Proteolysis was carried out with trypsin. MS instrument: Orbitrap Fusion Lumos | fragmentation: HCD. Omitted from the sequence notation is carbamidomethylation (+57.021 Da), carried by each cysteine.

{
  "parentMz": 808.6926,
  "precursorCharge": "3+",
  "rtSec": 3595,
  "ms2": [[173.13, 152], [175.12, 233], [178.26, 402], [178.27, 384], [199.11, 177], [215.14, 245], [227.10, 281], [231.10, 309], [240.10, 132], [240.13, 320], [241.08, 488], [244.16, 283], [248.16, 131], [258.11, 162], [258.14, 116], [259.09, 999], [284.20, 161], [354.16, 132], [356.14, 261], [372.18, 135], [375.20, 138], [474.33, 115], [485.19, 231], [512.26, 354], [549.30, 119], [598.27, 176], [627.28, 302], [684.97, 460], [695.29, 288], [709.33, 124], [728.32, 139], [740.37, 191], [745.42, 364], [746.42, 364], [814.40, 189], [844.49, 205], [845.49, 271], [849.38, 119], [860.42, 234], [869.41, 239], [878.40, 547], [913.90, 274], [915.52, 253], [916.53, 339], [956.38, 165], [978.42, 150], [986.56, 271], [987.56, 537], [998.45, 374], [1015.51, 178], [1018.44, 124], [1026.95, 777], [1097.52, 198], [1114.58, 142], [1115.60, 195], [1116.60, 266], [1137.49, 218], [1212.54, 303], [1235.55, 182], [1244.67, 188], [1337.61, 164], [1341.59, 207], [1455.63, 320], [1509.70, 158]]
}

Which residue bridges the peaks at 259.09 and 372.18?
A residue mass of 113.08, that of leucine or isoleucine (L/I), matches the observed gap of 113.09.

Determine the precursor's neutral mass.
That works out to 2423.056 Da: (m/z − 1.00728) × 3.

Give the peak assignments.
y1 +R 175.12
y3 +AE 375.20
y4 +H 512.26
y5 +D 627.28
y6 +I 740.37
y7 +E 869.41
y8 +E 998.45
y9 +V 1097.52
y11 +ED 1341.59
y12 +N 1455.63
y12^2+ 728.32
y14^2+ +EL 849.38
y15^2+ +E 913.90
y16^2+ +E 978.42
y17^2+ +P 1026.95
y17^3+ 684.97
b2 +EE 259.09
b3 +I 372.18
b5 +PE 598.27
y17-NH3^2+ 1018.44
b2-H2O 241.08
b3-H2O 354.16
a2 231.10
PE-CO internal 199.11
PE internal 227.10
PEE internal 356.14
PEEE internal 485.19

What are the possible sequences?
1. EEIPEEELNEDVEEIDHAER (0.99)
Looks chimeric with: EIEQEAAVELSQLR (2+), giving y6 745.42, y7 844.49, y8 915.52, y9 986.56, y10 1115.60